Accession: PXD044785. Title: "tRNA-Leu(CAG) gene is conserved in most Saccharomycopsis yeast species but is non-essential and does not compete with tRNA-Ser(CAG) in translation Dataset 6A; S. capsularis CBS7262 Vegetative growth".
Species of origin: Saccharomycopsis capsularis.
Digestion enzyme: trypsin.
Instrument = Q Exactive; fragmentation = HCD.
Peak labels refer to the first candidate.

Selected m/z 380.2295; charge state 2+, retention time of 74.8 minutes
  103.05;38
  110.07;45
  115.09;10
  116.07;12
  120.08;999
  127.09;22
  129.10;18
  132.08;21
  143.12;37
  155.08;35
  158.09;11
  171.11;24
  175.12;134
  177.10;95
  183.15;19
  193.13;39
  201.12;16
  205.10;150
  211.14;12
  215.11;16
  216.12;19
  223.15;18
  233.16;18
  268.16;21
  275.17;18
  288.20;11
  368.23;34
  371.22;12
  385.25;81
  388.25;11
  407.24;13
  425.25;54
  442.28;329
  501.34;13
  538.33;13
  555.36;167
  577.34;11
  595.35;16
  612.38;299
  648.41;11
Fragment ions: immonium F 120.08 | int(GP-CO) 127.09 | int(GL-CO) 143.12 | int(GP) 155.08 | y(1)-NH3 158.09 | int(GL) 171.11 | y(1) 175.12 | a(2) 177.10 | int(PL-CO) 183.15 | b(2) 205.10 | int(PL) 211.14 | int(LGP) 268.16 | y(2) 288.20 | y(3)-NH3 368.23 | parent-H2O++ 371.22 | y(3) 385.25 | y(4)-NH3 425.25 | y(4) 442.28 | y(5)-NH3 538.33 | y(5) 555.36 | y(6)-NH3 595.35 | y(6) 612.38
What it could be:
1) FGLGPLR, confident, 99%
PTMs: none | Calculated mass: 758.4439 Da | Error: +0.7 ppm | Cleavages seen: 6 of 6 | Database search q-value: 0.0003 | Observed mass: 758.444 Da